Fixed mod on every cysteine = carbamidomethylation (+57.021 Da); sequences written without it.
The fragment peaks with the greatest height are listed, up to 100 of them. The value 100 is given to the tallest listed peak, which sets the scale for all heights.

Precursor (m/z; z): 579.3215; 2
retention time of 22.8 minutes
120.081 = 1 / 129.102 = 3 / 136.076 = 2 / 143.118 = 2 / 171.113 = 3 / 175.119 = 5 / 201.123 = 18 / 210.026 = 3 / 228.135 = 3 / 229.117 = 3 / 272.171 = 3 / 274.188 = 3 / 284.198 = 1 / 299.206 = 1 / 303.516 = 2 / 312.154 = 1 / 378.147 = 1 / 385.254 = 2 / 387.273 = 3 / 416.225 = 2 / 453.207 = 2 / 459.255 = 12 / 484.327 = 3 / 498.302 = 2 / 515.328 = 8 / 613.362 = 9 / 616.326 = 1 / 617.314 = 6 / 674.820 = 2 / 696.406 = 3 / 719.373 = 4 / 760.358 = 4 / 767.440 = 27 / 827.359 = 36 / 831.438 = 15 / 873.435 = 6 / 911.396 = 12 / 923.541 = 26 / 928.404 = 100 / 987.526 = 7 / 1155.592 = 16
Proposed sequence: AVGVAM(ox)EVIPR
Match probability: 90%
Mods: oxidation on M6
Formula: C50H88N14O15S
Backbone bonds with an ion: 8 of 10
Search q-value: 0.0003
Protein: T-complex protein 1 subunit gamma (CHLRE_10g443250v5, A8II42)
Organism: Chlamydomonas reinhardtii
Annotated peaks: y1 (175.119), y2 (272.171), y3 (385.254), y4 (484.327), y5 (613.362), y7 (831.438), y7^2+ (416.225), y9 (987.526), b2 (171.113), b3 (228.135), y6-CH4SO (696.406), y7-CH4SO (767.440), a2 (143.118)

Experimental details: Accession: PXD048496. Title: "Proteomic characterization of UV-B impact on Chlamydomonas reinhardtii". The biological material was derived from Chlamydomonas reinhardtii. Recorded for this sample: material: cells, membrane-enriched pellet; treatment: UV-B; time: 16 h; medium: High Salt Medium. Digest: trypsin. Measured on Q Exactive HF.